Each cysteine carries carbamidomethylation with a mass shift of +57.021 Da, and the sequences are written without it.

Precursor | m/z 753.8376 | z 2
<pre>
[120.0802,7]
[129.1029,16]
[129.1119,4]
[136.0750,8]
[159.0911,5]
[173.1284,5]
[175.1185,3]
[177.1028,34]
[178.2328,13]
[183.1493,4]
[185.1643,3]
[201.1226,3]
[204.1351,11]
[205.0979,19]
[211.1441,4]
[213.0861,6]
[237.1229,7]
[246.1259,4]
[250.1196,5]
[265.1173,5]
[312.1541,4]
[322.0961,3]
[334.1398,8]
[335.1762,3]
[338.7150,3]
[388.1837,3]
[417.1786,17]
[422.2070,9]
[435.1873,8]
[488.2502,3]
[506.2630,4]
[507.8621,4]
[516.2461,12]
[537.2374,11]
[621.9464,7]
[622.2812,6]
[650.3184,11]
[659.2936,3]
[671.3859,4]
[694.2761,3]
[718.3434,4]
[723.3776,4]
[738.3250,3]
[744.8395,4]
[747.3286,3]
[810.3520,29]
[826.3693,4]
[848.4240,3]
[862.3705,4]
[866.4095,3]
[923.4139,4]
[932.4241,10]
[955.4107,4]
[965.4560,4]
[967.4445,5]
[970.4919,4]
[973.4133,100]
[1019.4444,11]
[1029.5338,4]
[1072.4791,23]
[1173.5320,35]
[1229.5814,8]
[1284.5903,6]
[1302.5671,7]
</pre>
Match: GFETVYCIDSMGK
Assignment confidence: near certain
Other candidates: nothing close
Mods: only the fixed ones
Theoretical neutral mass: 1505.6531 Da
Mass error: +5.0 ppm
Cleavages seen: 10 of 12
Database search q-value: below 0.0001
Measured neutral mass: 1505.661 Da
Order taken from the database: G1-F2, G12-K13
Ions assigned: 973.4133 y8, 1173.5320 y10, 177.1028 a2, 810.3520 y7, 1072.4791 y9, 205.0979 b2, 417.1786 b4-H2O, 129.1029 y1-H2O, 516.2461 b5-H2O, 204.1351 y2, 650.3184 y6, 537.2374 y5, 422.2070 y4, 136.0750 immonium Y, 435.1873 b4, 334.1398 b3, 1302.5671 y11, 120.0802 immonium F, 173.1284 int. TV-CO, 744.8395 p-H2O++, 955.4107 y8-H2O, 335.1762 y3, 201.1226 int. TV

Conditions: Enzymatic digestion was performed using trypsin. Mass spectrometer: Orbitrap Fusion Lumos. Fragmentation method: HCD.